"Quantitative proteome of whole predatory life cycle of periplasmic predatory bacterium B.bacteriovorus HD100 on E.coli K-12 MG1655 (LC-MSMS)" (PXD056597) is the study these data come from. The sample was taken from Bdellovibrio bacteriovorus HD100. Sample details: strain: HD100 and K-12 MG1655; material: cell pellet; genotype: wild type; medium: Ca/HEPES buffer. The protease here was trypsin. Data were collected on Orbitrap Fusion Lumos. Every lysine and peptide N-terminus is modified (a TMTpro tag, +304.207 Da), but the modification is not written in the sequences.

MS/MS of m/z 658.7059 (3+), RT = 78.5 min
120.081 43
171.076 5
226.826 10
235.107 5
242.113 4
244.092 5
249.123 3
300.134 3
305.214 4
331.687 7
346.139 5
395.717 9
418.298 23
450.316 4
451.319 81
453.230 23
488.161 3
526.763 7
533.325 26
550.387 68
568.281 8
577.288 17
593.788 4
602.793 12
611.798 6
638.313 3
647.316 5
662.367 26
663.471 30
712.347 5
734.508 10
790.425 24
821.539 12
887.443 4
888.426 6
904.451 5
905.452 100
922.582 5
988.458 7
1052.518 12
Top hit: IDEQDFTSALVK
Posterior probability: 0.99
Alternative assignments: none
Mods: only the fixed ones
Elemental formula: C76[13C]14H146N16[15N]4O28
Explained intensity: 76%
Cleavages seen: 11 of 11
Source protein: ABC-type transport system involved in gliding motility (gldG, Q6MP41)
Location: 194-205
Residues whose order the peaks leave open: none
Labelled peaks:
120.081 43 F immonium
171.076 5 ?
226.826 10 ?
235.107 5 ?
242.113 4 ?
244.092 5 int(QD)
249.123 3 int(FT)
300.134 3 ?
305.214 4 intact tag
331.687 7 ?
346.139 5 ?
395.717 9 ?
418.298 23 b1
450.316 4 ?
451.319 81 y1
453.230 23 ?
488.161 3 int(DEQD)
526.763 7 ?
533.325 26 b2
550.387 68 y2
568.281 8 ?
577.288 17 ?
593.788 4 ?
602.793 12 ?
611.798 6 ?
638.313 3 ?
647.316 5 ?
662.367 26 b3
663.471 30 y3
712.347 5 ?
734.508 10 y4
790.425 24 b4
821.539 12 y5
887.443 4 b5-H2O
888.426 6 b5-NH3
904.451 5 ?
905.452 100 b5
922.582 5 y6
988.458 7 ?
1052.518 12 b6